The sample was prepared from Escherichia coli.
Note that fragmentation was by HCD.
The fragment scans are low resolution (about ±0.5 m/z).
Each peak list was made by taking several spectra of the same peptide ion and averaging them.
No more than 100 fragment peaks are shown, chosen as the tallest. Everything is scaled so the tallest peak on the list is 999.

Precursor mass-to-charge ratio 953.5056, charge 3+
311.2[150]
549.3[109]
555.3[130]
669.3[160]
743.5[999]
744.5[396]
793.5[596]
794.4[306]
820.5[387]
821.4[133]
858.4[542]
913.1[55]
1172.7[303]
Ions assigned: 743.5 (y(7)), 858.4 (y(8)), 555.3 (y(5)-H2O), 669.3 (y(6)-NH3), 744.5 (y(7)+i)
Best match: MKDDAIIIL(+6.02)DPVNQDVITDGLNNGIR - tentative